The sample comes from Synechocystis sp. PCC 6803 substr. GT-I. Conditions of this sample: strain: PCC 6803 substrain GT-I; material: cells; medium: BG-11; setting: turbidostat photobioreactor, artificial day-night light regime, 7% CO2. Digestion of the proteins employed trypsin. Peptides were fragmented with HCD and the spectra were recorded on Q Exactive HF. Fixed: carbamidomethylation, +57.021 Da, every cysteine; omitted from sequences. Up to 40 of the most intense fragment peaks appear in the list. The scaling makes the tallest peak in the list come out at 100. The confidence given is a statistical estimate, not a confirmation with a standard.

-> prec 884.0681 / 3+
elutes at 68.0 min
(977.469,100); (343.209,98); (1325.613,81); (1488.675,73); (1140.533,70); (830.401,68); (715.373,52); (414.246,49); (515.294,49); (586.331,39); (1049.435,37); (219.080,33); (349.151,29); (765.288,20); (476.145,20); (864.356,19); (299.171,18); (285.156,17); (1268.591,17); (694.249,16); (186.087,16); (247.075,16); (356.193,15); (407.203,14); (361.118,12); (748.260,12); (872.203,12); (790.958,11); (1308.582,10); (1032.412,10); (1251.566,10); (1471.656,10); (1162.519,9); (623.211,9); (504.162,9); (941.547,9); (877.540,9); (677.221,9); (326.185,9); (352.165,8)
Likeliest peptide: DMNDFAAVNAIYGQYFDEATAPAR (0.99)
Modified residues: none
Molecular formula: C117H168N30O39S
Mass error: +0.7 ppm
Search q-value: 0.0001
Species: Synechocystis sp.
Stretches of unproven order: D1-M2, N9-A10, P22-R24
Ion assignments: 186.087 [internal-NA] | 219.080 [a2] | 247.075 [b2] | 285.156 [y6-NH3^2] | 299.171 [internal-NAI] | 326.185 [y3-NH3] | 343.209 [y3] | 349.151 [internal-YGQ] | 356.193 [internal-AAVN] | 361.118 [b3] | 414.246 [y4] | 476.145 [b4] | 515.294 [y5] | 586.331 [y6] | 623.211 [b5] | 677.221 [b6-NH3] | 694.249 [b6] | 715.373 [y7] | 748.260 [b7-NH3] | 765.288 [b7] | 830.401 [y8] | 864.356 [b8] | 977.469 [y9] | 1032.412 [b10-NH3] | 1049.435 [b10] | 1140.533 [y10] | 1162.519 [b11] | 1251.566 [y11-NH3] | 1268.591 [y11] | 1325.613 [y12] | 1471.656 [y13-NH3] | 1488.675 [y13]